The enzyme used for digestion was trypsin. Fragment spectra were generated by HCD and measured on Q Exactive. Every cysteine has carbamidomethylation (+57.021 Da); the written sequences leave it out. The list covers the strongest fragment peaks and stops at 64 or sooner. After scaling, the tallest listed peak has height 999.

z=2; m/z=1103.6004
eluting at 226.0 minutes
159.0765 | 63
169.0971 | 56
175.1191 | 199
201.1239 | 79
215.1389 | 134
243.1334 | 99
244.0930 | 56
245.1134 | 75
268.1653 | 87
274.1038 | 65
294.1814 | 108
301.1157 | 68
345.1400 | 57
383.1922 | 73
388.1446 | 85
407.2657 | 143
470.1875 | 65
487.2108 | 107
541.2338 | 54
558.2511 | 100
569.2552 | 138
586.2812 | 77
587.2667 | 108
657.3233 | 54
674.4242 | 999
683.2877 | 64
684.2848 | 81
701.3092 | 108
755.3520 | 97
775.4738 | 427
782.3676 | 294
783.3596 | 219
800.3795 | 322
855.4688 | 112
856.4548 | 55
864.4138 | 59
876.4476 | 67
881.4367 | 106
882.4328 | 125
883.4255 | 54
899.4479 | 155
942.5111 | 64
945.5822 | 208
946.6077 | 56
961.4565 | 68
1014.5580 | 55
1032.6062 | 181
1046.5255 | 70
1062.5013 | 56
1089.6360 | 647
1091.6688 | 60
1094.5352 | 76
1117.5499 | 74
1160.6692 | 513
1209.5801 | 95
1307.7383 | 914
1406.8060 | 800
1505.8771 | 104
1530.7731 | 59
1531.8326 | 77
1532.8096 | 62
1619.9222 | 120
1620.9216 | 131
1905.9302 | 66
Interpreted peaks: 674.4242 (y6); 1307.7383 (y13); 1406.8060 (y14); 1089.6360 (y11); 1160.6692 (y12); 775.4738 (y7); 800.3795 (b8); 782.3676 (b8-H2O); 783.3596 (b8-NH3); 945.5822 (y9); 1032.6062 (y10); 899.4479 (b9); 407.2657 (y3); 569.2552 (b6-H2O); 215.1389 (a2); 1620.9216 (y16 iso1); 882.4328 (b9-NH3); 1619.9222 (y16); 294.1814 (y2); 587.2667 (b6); 701.3092 (b7); 881.4367 (b9-H2O); 1505.8771 (y15); 243.1334 (b2); 268.1653 (PGL internal); 388.1446 (SGEN internal); 684.2848 (b7-NH3); 1117.5499 (b11); 383.1922 (b4-H2O); 1046.5255 (b10); 301.1157 (GEN internal); 274.1038 (SGE internal); 159.0765 (AS internal); 345.1400 (ASGE internal); 244.0930 (EN internal)
Call: ELASGENVVFAGSGITPGLLFK
Match confidence: high
Formula: C101H160N24O31
Share of listed intensity explained: 78%
Bond coverage: 13 of 21
Peptide ends: one end was not made by the enzyme